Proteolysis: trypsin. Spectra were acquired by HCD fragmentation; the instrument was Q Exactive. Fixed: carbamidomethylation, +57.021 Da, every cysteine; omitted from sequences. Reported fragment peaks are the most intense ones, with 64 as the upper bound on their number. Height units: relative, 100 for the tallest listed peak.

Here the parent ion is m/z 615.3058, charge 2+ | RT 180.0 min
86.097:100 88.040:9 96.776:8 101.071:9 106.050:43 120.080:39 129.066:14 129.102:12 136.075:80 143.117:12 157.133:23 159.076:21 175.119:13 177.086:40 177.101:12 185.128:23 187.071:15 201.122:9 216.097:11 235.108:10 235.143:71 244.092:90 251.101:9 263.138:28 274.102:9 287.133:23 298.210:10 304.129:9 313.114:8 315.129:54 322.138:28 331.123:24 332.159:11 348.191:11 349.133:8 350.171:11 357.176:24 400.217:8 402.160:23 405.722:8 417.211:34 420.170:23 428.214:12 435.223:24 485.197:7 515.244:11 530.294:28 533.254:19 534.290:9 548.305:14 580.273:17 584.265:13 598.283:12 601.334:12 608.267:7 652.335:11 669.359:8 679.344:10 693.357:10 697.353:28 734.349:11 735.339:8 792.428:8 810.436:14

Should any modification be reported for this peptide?
None.

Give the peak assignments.
y_1	106.050
y_2	177.086
y_4	349.133
y_5	420.170
y_6	533.254
b_2	263.138
b_3	350.171
b_5	584.265
b_6	697.353
b_7	810.436
y_1-H2O	88.040
y_2-H2O	159.076
y_3-H2O	274.102
y_4-H2O	331.123
y_5-H2O	402.160
y_6-H2O	515.244
b_3-H2O	332.159
b_6-H2O	679.344
b_7-H2O	792.428
a_2	235.143
a_6	669.359
internal AG-CO	101.071
internal AG	129.066
internal AL-CO	157.133
internal AL	185.128
internal DA	187.071
internal YA	235.108
internal AGD	244.092
internal SY	251.101
internal ALL	298.210
internal SYA-H2O	304.129
internal AGDA	315.129
internal SYA	322.138
internal YAL	348.191
internal LAGD	357.176
internal SYAL	435.223
imm(L/I)	86.097
imm(Y)	136.075

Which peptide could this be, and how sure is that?
YVSYALLAGDAS (0.99)

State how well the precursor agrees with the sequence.
The calculated m/z equals 615.3061; accordingly, the error equals -0.4 ppm.

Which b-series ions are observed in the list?
b2, b3, b5, b6 and b7.

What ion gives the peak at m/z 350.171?
m/z 350.171 is identified as b_3, representing the first 3 residues (YVS), charge 1+.

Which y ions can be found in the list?
y1, y2, y4, y5 and y6.